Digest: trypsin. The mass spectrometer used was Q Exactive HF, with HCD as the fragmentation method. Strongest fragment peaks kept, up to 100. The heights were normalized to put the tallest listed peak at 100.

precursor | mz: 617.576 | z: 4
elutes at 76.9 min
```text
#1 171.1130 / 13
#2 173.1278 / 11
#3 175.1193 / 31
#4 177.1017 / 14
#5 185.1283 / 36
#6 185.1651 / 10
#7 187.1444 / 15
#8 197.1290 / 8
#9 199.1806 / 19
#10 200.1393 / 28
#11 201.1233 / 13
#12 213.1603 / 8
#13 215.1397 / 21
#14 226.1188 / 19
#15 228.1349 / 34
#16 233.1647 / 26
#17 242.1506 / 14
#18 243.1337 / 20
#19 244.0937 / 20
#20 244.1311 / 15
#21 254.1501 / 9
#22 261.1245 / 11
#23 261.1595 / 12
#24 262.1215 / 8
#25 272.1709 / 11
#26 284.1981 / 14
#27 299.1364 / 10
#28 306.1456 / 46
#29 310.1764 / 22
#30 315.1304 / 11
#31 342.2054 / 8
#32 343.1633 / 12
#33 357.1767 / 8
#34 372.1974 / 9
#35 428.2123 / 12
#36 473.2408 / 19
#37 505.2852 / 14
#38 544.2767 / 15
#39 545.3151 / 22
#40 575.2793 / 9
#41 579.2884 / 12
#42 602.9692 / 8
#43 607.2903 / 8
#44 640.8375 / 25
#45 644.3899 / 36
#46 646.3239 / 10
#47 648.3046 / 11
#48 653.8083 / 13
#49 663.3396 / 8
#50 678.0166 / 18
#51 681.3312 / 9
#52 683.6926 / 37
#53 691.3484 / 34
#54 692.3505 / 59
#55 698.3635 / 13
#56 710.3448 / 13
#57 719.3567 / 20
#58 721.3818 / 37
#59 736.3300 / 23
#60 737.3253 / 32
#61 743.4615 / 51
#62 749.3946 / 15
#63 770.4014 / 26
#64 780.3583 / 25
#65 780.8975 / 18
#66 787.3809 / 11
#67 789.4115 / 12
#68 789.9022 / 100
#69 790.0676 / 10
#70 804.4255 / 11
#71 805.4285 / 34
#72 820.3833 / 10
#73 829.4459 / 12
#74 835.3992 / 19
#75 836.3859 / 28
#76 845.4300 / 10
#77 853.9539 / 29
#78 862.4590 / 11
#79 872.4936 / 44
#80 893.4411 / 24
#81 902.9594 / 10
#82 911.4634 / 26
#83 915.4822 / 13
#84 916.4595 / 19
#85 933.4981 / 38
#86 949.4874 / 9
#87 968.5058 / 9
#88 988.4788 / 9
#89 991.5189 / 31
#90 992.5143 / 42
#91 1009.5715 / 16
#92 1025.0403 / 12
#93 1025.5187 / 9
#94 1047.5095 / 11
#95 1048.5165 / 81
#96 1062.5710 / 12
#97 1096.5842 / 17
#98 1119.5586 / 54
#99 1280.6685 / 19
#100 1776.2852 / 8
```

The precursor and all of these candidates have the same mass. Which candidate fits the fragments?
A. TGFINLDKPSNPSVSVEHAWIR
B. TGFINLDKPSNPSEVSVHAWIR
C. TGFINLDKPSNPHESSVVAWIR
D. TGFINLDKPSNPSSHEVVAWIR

D, which is TGFINLDKPSNPSSHEVVAWIR.

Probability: 99%
Fragment ions:
175.1193	y1
545.3151	y4
644.3899	y5
743.4615	y6
872.4936	y7
1009.5715	y8
505.2852	y8++
1096.5842	y9
1280.6685	y11
640.8375	y11++
789.9022	y14++
853.9539	y15++
911.4634	y16++
1025.0403	y18++
683.6926	y18+++
721.3818	y19+++
770.4014	y20+++
789.4115	y21+++
306.1456	b3
992.5143	y8-NH3
780.8975	y14-H2O++
845.4300	y15-NH3++
902.9594	y16-NH3++
968.5058	b9-H2O
988.4788	b19-H2O++
299.1364	int(PSN)
343.1633	int(NLD)
428.2123	int(DKPS)